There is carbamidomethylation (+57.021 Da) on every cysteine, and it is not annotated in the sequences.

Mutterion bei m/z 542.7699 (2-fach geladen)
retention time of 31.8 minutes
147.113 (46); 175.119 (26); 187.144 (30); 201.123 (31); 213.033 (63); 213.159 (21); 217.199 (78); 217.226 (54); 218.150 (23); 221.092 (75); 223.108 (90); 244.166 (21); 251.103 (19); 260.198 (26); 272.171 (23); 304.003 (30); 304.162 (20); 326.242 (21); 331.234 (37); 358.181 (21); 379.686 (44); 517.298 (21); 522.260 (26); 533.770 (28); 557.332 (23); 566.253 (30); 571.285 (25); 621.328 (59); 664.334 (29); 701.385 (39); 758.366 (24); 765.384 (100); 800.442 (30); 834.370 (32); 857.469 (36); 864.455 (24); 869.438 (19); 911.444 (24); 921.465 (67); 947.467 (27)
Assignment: YGVTM(ox)EQIK
Reliability: 99%
Calculated monoisotopic mass: 1083.5270 Da; Mass error: -1.7 ppm; Bonds covered: 7 of 8; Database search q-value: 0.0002; Taxon: Bos taurus; Precursor neutral mass: 1083.525 Da; Stretches of unproven order: E6-Q7
Fragment matches: y(6) at 765.384, b(2) at 221.092, y(8) at 921.465, y(1) at 147.113, y(6)-CH4SO at 701.385, y(8)-CH4SO at 857.469, y(5) at 664.334, precursor-H2O++ at 533.770, y(2) at 260.198, y(7) at 864.455, y(4) at 517.298

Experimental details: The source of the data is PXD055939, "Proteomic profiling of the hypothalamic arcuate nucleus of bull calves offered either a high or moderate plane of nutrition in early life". Origin (species): Bos taurus. Proteins were digested with trypsin. The peptide ions were fragmented by HCD; the mass spectrometer was Q Exactive HF.